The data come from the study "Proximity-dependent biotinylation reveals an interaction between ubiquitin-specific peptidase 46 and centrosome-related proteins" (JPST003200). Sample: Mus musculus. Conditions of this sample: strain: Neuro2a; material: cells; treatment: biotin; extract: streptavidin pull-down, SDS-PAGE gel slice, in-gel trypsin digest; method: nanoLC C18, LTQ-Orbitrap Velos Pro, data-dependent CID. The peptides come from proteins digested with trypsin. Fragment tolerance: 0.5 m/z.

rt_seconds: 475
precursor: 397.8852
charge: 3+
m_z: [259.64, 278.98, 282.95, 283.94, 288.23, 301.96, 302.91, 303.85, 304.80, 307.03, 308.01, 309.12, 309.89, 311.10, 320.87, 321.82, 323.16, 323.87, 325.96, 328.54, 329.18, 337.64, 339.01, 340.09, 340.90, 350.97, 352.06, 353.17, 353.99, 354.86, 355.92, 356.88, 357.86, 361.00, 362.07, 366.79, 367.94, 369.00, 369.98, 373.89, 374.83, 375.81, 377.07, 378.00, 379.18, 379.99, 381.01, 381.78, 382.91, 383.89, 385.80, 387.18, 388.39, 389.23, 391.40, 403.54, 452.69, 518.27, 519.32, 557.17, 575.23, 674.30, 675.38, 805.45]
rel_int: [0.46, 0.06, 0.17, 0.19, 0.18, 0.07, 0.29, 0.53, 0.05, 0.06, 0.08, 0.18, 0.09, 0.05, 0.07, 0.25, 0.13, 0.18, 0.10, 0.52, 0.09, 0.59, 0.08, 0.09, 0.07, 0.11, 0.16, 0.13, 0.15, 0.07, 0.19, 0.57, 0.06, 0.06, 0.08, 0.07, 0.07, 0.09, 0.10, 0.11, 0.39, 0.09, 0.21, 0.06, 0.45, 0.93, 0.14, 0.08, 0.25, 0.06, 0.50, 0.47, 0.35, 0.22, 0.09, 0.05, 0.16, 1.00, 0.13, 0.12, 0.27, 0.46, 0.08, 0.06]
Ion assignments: 259.64 (y4(2+)); 288.23 (y2 or b5(2+)); 309.12 (y5(2+)); 337.64 (b6(2+)); 387.18 (b3 or y3); 452.69 (b8(2+)); 518.27 (y4); 519.32 (y4 M+1); 575.23 (b5); 674.30 (b6); 675.38 (b6 M+1); 805.45 (y7)
Ranked matches:
* KQ[Deamidated]ESTVMVLR: 85%
* something unlisted: 15%
Modified residues: deamidation on Q2; Elemental formula: C50H90N14O17S; Calculated mass: 1190.6329 Da; Share of listed intensity explained: 30%; Cleavages seen: 4 of 9; Protein: Poly(U)-binding-splicing factor PUF60 (Puf60, Q3UEB3); Order taken from the database: K1-E3, S4-T5, M7-V8, L9-R10